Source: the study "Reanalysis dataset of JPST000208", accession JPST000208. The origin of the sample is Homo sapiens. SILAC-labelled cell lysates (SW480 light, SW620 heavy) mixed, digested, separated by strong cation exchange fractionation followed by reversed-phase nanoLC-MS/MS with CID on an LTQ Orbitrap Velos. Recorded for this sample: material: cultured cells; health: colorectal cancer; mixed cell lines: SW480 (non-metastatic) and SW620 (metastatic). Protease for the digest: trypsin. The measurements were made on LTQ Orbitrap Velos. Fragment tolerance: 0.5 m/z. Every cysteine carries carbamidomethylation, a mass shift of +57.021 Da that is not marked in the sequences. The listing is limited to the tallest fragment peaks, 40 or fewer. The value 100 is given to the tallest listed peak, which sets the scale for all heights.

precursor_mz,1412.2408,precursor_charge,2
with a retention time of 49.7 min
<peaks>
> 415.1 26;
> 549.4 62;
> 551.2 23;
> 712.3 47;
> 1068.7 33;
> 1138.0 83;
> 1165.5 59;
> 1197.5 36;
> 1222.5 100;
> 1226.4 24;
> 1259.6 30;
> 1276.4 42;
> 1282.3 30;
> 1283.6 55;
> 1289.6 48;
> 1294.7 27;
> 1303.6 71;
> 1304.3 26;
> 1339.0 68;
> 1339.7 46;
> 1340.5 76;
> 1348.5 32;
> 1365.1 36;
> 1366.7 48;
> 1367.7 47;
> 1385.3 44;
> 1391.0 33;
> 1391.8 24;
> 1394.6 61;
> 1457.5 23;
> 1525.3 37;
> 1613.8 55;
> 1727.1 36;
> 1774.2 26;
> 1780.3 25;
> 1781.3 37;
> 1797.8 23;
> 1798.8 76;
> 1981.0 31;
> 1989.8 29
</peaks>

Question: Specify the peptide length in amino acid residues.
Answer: 26 amino acid residues.

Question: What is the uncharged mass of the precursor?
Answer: Taking the proton mass 1.00728 off the m/z and then multiplying by 2 gives 2822.467 Da.

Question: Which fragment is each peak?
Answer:
549.4: y5
712.3: y6
1222.5: b23 2+
1259.6: y11
1276.4: y23 2+
1294.7: b24-H2O 2+
1340.5: y24 2+
1366.7: b13
1367.7: b13 isotope
1457.5: y13
1613.8: y14
1727.1: y15
1797.8: y16
1981.0: b19

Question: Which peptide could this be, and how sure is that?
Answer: SGKTELAEPIAIRPTSETVMYPAYAK
Posterior probability: 0.99

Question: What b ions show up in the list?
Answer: b13, b19 and b23.

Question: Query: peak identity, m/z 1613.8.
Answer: m/z: 1613.8 | Ion: y14 | Description: the last 14 residues (RPTSETVMYPAYAK), charge 1+